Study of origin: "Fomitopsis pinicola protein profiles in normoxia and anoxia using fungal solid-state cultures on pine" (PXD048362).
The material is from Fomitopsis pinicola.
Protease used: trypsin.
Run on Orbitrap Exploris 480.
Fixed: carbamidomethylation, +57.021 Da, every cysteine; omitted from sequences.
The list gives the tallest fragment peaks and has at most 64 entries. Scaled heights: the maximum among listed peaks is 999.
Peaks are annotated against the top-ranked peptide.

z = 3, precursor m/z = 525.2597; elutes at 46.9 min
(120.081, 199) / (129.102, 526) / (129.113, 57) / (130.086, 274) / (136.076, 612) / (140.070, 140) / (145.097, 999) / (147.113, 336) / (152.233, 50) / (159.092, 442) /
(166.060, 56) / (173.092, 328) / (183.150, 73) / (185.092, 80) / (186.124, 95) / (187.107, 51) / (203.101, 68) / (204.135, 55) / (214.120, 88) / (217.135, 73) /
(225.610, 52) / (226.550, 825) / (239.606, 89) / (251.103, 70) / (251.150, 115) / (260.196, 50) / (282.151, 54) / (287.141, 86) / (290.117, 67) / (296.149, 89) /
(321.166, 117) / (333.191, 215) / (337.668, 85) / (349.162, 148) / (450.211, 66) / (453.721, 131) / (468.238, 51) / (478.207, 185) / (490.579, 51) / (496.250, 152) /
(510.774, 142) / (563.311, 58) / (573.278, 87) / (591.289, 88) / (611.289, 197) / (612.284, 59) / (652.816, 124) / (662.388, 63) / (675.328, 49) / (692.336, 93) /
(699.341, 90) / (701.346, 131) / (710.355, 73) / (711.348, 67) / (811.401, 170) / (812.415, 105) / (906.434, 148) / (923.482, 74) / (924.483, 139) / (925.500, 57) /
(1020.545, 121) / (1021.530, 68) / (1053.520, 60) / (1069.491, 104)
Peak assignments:
y1 147.113
y2 333.191
y3 496.250
y4 611.289
y5 710.355
y6 811.401
y7 924.483
y8 1053.520
y11++ 652.816
y12++ 701.346
b2 173.092
y1-H2O 129.102
y1-NH3 130.086
y5-H2O 692.336
b12-H2O++ 612.284
a2 145.097
PGGH internal 349.162
PGGHE internal 478.207
PGGHEL internal 591.289
Y immonium 136.076
W immonium 159.092
Best hit: TAPGGHELTVDYWK
How sure: 99%
Alternative assignments: none in contention
Mods: none
Chemical formula: C72H104N18O22
Calculated monoisotopic mass: 1572.7573 Da
Precursor mass error: +0.0 ppm
Bonds covered: 10 of 13
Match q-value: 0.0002
Neutral mass: 1572.757 Da
Order not fixed by the main ion series: T1-A2, G4-H6